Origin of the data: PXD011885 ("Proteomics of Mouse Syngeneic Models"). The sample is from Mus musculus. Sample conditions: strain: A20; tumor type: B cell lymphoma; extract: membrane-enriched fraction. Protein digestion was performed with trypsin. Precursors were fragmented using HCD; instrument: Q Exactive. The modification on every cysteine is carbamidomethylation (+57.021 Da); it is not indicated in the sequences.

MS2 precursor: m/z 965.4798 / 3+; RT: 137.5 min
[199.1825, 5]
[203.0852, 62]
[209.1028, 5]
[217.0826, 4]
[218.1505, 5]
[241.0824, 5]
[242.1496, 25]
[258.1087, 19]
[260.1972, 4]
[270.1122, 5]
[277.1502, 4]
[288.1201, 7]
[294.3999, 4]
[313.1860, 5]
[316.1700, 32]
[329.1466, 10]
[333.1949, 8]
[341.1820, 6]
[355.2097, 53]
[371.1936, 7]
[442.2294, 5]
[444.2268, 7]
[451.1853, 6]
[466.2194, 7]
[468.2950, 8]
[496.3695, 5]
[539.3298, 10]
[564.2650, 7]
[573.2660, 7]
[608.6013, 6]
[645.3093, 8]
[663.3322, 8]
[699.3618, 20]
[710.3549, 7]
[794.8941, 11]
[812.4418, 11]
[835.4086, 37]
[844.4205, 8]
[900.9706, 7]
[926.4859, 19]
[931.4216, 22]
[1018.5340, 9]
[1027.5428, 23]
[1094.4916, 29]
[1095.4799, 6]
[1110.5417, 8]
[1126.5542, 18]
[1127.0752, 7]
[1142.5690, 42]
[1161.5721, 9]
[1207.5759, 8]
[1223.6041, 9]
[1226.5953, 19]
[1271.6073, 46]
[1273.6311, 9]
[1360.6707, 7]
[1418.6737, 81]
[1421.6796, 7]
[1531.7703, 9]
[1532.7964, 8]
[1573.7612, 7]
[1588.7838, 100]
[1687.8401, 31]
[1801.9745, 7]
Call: MALQEASEAYLVGLFEDTNLCAIHAK, 99%
Modified residues: only the fixed ones; Monoisotopic mass: 2893.3990 Da; Cleavage: one end was not made by the enzyme
Assigned peaks: b2 at 203.09, internal HA at 209.10, internal SE at 217.08, y2 at 218.15, internal LQ at 242.15, internal QE at 258.11, internal EAS at 288.12, internal ALQ at 313.19, b3 at 316.17, internal QEA at 329.15, y3 at 355.21, internal LQE at 371.19, internal ALQE at 442.23, b4 at 444.23, internal SEAY at 451.19, y4 at 468.30, y5 at 539.33, b5 at 573.27, y6 at 699.36, y14++ at 794.89, y7 at 812.44, y15-H2O++ at 835.41, y15++ at 844.42, y16++ at 900.97, y8 at 926.49, b9 at 931.42, y9 at 1027.54, b10 at 1094.49, y10 at 1142.57, y21++ at 1161.57, b11 at 1207.58, y11 at 1271.61, y12 at 1418.67, y13 at 1531.77, y14 at 1588.78, y15 at 1687.84